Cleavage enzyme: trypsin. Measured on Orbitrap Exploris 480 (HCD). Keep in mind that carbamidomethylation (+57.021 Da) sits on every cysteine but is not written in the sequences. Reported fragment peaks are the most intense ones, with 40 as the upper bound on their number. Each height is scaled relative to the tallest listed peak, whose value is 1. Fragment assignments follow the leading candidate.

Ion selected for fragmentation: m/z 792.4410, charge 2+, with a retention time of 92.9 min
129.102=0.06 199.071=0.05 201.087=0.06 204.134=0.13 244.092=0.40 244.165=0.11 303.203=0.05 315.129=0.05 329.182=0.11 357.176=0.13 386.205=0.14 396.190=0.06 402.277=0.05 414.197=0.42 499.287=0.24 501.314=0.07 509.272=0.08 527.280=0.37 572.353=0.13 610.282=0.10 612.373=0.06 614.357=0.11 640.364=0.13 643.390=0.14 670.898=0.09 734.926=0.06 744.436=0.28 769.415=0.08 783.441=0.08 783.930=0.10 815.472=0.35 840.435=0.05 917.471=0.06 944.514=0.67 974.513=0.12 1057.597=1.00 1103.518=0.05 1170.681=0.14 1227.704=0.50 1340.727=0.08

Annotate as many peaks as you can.
244.165 y2+, 501.314 y4+, 572.353 y5+, 643.390 y6+, 744.436 y7+, 815.472 y8+, 944.514 y9+, 1057.597 y10+, 1170.681 y11+, 1227.704 y12+, 614.357 y12++, 670.898 y13++, 734.926 y15++, 244.092 b3+, 357.176 b4+, 414.197 b5+, 527.280 b6+, 640.364 b7+, 129.102 y1-H2O+, 396.190 b5-H2O+, 509.272 b6-H2O+, 329.182 a4+, 386.205 a5+, 499.287 a6+, 612.373 a7+, 783.441 precursor-H2O++, 783.930 precursor-NH3++, 201.087 int(EA)

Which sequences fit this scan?
1) N(+0.98)GALGIIEATAATRPK [confident, 99%]

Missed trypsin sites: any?
It has none.